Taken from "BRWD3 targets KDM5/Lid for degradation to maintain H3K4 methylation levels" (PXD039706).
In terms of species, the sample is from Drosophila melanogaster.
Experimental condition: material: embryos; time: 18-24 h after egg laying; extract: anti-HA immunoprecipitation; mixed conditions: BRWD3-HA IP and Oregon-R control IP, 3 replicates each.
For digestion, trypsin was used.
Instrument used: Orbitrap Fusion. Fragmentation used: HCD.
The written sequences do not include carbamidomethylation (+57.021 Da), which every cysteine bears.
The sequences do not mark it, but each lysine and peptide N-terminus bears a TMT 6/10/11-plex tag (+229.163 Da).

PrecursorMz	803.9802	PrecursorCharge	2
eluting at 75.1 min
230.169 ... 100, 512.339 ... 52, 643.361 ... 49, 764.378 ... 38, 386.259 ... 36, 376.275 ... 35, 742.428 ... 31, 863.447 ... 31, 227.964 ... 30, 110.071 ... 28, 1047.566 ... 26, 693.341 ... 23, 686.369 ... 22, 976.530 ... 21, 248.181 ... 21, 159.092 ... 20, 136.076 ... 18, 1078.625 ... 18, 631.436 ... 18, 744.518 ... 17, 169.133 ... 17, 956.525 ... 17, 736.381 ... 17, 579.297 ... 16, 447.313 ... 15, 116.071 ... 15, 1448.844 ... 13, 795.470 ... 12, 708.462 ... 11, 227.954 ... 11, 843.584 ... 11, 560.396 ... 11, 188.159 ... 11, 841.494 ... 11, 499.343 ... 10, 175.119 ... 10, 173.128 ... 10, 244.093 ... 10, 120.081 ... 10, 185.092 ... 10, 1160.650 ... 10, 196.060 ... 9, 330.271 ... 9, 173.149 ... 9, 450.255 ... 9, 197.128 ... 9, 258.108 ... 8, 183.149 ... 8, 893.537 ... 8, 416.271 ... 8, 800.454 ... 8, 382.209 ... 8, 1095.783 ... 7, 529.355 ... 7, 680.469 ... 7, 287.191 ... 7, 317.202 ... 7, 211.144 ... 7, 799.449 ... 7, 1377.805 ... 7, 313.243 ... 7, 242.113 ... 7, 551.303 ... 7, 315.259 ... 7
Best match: GYENAVLALAK
Estimated probability: 0.99
Close rivals: none close
Modifications: only the fixed ones
Cleavages seen: 10 of 10
Source protein: RE17678p (TwdlP, Q9VBE1)
Neutral mass: 1605.946 Da
Fragment annotation: 376.275 = y(1), 447.313 = y(2), 560.396 = y(3), 631.436 = y(4), 744.518 = y(5), 843.584 = y(6), 287.191 = b(1), 450.255 = b(2), 579.297 = b(3), 693.341 = b(4), 764.378 = b(5), 863.447 = b(6), 976.530 = b(7), 1047.566 = b(8), 1160.650 = b(9), 551.303 = a(3), 736.381 = a(5), 795.470 = p-NH3(2+), 136.076 = immonium Y, 230.169 = intact tag